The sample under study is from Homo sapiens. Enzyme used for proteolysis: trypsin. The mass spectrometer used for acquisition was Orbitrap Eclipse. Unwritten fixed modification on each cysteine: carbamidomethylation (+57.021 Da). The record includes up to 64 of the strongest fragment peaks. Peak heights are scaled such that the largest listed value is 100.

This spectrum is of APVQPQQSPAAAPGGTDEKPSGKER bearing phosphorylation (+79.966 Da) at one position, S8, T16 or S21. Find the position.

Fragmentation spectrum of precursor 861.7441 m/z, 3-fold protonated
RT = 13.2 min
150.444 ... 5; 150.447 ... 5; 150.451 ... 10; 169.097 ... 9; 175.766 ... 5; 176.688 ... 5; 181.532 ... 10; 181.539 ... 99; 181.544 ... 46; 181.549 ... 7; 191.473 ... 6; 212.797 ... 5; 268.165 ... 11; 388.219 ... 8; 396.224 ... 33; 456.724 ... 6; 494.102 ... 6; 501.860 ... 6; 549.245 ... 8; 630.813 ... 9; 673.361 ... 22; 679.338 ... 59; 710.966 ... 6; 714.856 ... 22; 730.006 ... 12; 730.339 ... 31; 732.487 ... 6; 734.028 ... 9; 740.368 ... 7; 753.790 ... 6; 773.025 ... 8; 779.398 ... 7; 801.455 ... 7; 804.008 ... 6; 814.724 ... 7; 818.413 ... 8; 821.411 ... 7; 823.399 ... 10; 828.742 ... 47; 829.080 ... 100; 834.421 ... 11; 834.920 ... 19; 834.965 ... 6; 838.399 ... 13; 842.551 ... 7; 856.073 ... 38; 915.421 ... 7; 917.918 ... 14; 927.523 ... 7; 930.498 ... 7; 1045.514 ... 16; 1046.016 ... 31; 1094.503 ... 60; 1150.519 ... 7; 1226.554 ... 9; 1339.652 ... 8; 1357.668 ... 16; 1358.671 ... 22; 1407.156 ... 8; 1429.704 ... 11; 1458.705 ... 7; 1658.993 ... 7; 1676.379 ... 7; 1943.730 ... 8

Ion(s) y13^2+ at 679.338, y14^2+ at 714.856 and y17^2+ at 834.421: match for S8, no match for T16. ion(s): y6 at 673.361, y13^2+ at 679.338 and y14^2+ at 714.856 | fits: S8 | does not fit: S21. The modification is placed on S8, which gives APVQPQQS[+79.9663]PAAAPGGTDEKPSGKER.

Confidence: very high, 99%
Identified fragments:
169.097 → b2
268.165 → b3
396.224 → b4
630.813 → y12^2+
673.361 → y6
679.338 → y13^2+
714.856 → y14^2+
801.455 → y7
818.413 → b8-H3PO4
829.080 → parent-H3PO4^3+
834.421 → y17^2+
834.920 → y17^2+ iso1
856.073 → parent-NH3^3+
917.918 → y18^2+
930.498 → y8
1094.503 → y21^2+
1226.554 → b12
1357.668 → y13
1358.671 → y13 iso1